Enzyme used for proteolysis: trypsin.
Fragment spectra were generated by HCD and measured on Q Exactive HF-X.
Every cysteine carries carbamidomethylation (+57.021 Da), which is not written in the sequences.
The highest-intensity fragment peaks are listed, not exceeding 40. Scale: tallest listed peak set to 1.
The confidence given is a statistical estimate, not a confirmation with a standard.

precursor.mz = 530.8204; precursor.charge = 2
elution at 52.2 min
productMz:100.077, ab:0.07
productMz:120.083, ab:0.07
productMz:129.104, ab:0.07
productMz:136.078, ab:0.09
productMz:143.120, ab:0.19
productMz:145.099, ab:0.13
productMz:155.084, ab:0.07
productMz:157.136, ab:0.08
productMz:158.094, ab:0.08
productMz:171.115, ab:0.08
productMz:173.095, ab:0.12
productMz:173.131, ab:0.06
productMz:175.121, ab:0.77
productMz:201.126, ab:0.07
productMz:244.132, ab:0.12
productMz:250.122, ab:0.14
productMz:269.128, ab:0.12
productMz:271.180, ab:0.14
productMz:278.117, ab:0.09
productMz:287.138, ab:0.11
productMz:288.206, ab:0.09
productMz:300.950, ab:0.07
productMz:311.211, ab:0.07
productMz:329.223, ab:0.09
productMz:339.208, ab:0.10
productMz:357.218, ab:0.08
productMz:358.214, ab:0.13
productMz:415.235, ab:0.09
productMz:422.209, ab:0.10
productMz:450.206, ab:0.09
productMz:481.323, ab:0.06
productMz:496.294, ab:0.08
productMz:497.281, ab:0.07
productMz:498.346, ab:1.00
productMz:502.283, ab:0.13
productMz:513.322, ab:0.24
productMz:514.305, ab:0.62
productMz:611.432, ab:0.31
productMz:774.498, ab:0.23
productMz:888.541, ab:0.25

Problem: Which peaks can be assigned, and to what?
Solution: {"y1+": 175.121, "y2+": 288.206, "y4+": 498.346, "y5+": 611.432, "y6+": 774.498, "y7+": 888.541, "b2+": 173.095, "b3+": 287.138, "b4+": 450.206, "y1-NH3+": 158.094, "y2-NH3+": 271.180, "y4-NH3+": 481.323, "b2-H2O+": 155.084, "b3-H2O+": 269.128, "a2+": 145.099, "a4+": 422.209, "int(NY-CO)": 250.122, "int(NY)": 278.117, "Y immonium": 136.078}

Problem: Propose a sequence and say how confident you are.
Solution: ATNYIPLLR [99%]

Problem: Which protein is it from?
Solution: 2-hydroxyglutaryl-CoA dehydratase (CKN69_00265, A0A7Z8G714, Carnobacterium divergens), residues 1104 to 1112 (shared; other genes: 2).